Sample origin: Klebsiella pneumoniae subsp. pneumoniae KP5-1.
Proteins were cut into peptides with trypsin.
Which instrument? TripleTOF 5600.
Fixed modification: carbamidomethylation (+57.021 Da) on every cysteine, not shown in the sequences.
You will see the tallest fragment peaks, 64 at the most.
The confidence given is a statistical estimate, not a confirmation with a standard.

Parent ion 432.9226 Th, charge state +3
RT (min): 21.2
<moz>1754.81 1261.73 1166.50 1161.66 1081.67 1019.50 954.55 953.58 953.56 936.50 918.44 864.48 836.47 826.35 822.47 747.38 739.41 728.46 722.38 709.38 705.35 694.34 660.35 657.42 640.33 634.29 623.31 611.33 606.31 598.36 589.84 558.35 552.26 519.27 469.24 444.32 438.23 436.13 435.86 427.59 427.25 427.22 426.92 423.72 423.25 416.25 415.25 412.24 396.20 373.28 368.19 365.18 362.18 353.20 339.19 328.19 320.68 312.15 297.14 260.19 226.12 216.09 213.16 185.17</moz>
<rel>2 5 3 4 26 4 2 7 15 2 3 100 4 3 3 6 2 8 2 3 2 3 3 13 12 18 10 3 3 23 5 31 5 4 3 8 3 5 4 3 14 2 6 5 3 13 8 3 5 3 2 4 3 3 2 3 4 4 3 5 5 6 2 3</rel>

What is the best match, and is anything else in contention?
TNKPQAVNALLK
Match confidence: secure, 99%
Also possible: nothing close

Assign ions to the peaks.
260.19: y_2
373.28: y_3
444.32: y_4
558.35: y_5
657.42: y_6
728.46: y_7
953.58: y_9
1081.67: y_10
598.36: y_11++
216.09: b_2
640.33: b_6
320.68: b_6++
739.41: b_7
427.22: b_8++
519.27: b_10++
589.84: y_11-NH3++
552.26: b_5-NH3
623.31: b_6-NH3
312.15: b_6-NH3++
722.38: b_7-NH3
426.92: precursor-H2O+++
427.25: precursor-NH3+++

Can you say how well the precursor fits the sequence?
That is an error of -7.8 ppm, since the calculated m/z is 432.9260.

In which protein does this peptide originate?
Outer membrane protein TolC (tolC, A0AB74QQJ7), residues 225 to 236; it is shared, with other genes numbering 2.